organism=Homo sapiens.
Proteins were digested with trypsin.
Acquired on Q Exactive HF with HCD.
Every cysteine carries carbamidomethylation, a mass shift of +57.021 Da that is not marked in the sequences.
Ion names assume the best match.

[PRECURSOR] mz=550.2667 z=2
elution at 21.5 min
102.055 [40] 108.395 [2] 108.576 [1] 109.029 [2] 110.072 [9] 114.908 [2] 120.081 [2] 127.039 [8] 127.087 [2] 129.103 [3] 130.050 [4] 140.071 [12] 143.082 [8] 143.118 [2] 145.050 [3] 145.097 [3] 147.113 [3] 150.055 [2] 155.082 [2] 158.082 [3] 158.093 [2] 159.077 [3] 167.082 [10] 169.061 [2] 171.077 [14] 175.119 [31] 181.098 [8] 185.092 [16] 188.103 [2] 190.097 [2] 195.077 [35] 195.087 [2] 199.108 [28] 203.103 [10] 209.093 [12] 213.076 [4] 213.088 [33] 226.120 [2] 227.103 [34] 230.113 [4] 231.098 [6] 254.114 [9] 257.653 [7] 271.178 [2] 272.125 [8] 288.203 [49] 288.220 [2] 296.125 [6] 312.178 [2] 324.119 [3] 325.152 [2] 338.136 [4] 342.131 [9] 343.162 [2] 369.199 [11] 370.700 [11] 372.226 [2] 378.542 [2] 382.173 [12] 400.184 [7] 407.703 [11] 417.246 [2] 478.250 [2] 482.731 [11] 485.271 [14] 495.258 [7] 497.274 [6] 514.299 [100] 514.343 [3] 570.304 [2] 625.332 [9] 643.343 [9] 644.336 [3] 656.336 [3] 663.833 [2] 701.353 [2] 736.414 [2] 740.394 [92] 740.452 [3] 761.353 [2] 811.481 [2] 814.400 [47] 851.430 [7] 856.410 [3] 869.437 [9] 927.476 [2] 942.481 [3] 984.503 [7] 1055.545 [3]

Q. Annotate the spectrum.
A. 102.055 [a(1)], 158.093 [y(1)-17], 175.119 [y(1)], 199.108 [EP-28 internal], 203.103 [a(2)], 209.093 [EP-18 internal], 213.088 [b(2)-18], 227.103 [EP internal], 231.098 [b(2)], 257.653 [y(4)^2+], 271.178 [y(2)-17], 288.203 [y(2)], 342.131 [b(3)-18], 370.700 [y(6)^2+], 417.246 [y(3)], 497.274 [y(4)-17], 514.299 [y(4)], 625.332 [y(5)-18], 643.343 [y(5)], 740.394 [y(6)], 851.430 [y(7)-18], 869.437 [y(7)]

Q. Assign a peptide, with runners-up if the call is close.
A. {"ETEPEPELR": 0.99}

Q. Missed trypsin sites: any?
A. None.